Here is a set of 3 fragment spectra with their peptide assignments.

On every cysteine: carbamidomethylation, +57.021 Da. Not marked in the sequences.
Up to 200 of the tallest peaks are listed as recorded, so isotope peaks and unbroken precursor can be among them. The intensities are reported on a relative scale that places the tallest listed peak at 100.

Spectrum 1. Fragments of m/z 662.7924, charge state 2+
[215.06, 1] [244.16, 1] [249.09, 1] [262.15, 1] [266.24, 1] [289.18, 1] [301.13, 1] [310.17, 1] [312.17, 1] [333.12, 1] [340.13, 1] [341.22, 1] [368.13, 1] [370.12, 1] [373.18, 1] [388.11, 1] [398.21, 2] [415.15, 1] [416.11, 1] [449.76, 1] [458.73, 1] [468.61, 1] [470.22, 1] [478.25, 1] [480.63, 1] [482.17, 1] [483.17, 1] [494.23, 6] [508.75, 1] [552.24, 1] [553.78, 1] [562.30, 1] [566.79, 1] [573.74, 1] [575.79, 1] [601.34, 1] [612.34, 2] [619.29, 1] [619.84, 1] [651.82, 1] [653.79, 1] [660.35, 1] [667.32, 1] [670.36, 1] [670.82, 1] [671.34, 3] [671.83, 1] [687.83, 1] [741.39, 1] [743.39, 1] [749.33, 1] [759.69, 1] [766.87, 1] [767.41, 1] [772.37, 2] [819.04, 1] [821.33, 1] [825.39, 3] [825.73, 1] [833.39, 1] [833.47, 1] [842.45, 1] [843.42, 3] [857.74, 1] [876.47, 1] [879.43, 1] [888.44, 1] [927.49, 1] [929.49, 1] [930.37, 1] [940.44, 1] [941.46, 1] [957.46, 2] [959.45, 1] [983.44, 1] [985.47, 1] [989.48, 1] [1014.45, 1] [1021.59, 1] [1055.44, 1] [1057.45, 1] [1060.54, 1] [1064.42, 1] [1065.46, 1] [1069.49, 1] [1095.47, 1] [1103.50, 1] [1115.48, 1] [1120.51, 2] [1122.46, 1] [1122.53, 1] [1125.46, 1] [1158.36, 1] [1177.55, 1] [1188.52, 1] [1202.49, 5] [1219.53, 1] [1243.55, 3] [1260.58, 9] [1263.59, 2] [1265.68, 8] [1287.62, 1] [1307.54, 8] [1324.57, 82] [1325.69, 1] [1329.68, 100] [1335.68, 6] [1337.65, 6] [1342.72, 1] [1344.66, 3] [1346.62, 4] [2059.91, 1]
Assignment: M[+15.9949]GYNACTLHGGK
Confidence: 90%
Peaks accounted for: p = 1324.57, y8 = 843.42, y9 = 957.46, y6 = 612.34, y10 = 1120.51, y4 = 398.21, y7 = 772.37, p-H2O++ = 653.79, y9-H2O++ = 470.22, b3 = 368.13, y11 = 1177.55, b9 = 1064.42, b4 = 482.17, y10-NH3 = 1103.50, a3 = 340.13

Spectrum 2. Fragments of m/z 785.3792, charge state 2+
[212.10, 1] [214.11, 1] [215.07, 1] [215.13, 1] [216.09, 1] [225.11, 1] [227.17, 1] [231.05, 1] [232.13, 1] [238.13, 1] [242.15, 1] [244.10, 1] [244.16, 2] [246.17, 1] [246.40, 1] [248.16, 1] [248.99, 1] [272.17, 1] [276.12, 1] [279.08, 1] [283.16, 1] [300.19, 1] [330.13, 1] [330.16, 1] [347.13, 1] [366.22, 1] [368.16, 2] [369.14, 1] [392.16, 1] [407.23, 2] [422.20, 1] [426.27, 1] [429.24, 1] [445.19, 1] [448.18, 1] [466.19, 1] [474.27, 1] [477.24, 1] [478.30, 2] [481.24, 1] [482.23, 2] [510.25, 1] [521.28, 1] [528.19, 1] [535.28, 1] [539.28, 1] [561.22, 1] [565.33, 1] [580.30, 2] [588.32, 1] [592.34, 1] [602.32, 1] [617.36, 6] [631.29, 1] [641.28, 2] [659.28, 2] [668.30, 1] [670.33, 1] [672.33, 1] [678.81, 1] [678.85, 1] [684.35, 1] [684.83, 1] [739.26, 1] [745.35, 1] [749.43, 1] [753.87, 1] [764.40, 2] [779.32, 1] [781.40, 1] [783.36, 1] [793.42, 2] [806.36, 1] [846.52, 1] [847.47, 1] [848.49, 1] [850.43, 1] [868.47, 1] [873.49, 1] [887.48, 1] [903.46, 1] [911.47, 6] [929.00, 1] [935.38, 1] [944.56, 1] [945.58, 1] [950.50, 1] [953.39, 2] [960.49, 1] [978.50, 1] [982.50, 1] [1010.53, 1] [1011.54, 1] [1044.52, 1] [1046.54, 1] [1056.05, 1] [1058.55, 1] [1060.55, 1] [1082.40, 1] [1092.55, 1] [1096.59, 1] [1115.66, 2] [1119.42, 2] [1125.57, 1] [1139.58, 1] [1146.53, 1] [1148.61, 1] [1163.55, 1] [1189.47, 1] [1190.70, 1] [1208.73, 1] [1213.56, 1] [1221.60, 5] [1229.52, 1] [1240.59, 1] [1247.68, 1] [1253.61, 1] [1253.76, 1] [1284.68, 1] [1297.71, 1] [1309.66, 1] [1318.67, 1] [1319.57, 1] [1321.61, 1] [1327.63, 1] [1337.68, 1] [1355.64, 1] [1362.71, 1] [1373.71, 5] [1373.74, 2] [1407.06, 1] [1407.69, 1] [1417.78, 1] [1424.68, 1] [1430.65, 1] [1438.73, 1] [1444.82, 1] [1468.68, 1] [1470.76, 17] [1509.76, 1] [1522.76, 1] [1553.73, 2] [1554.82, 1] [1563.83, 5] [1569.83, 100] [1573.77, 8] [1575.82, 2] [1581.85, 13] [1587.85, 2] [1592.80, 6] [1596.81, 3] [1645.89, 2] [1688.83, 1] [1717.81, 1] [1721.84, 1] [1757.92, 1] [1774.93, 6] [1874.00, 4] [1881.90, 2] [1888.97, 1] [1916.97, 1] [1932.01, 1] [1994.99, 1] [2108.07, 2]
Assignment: TLDDDVFM[+15.9949]PLYPK
Confidence: 90%
Peaks accounted for: y5 = 617.36, y7 = 911.47, b6 = 659.28, y3 = 407.23, y6 = 764.40, b8 = 953.39, b6-H2O = 641.28, b4 = 445.19, b3 = 330.16, a6 = 631.29, b8-H2O = 935.38, b7 = 806.36, y12 = 1468.68, y8 = 1010.53, y7-CH4SO = 847.47, y9 = 1125.57, y10 = 1240.59

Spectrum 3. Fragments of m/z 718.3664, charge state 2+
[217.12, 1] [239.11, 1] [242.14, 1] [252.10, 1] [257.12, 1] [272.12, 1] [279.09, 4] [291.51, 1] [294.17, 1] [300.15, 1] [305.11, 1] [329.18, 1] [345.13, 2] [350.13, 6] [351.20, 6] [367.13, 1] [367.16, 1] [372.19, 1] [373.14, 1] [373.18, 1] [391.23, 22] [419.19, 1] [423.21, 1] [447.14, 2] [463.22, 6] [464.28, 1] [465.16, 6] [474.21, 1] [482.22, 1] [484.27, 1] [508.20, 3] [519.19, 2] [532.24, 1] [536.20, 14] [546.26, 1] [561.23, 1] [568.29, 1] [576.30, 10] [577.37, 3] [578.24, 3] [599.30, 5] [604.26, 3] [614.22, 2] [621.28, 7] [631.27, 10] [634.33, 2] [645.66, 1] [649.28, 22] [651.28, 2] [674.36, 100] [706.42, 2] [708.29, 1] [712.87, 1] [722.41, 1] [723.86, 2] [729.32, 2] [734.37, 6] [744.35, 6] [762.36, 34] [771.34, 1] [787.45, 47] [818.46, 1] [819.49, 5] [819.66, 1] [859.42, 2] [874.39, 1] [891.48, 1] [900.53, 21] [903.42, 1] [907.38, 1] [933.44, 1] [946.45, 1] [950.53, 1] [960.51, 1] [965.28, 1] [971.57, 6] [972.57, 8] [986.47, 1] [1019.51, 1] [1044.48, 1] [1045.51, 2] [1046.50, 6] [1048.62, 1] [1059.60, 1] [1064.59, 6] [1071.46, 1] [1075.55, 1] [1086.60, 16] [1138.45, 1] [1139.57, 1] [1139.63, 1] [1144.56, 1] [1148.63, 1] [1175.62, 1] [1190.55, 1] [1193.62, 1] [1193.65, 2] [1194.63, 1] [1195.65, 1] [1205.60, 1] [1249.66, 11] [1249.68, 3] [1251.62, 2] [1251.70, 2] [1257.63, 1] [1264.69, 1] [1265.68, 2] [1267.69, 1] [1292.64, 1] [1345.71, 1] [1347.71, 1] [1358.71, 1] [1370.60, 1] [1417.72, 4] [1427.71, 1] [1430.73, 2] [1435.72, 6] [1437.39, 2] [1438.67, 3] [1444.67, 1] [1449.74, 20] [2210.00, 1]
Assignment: GEYDALLPWPFK
Confidence: 99%
Peaks accounted for: y5 = 674.36, y6 = 787.45, b7 = 762.36, b6 = 649.28, y3 = 391.23, y7 = 900.53, y9 = 1086.60, b5 = 536.20, y10 = 1249.66, b6-H2O = 631.27, a7 = 734.37, p = 1435.72, b7-H2O = 744.35, b3 = 350.13, int. YDAL = 463.22, b4 = 465.16, y8 = 971.57, a5 = 508.20, b8 = 859.42, b4-H2O = 447.14, int. DAL = 300.15

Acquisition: Taxonomy: Mus musculus. Protease for the digest: trypsin. Instrument used: timsTOF Pro 2. Multiply charged fragments may be listed at their singly charged m/z, since the data were charge-deconvoluted.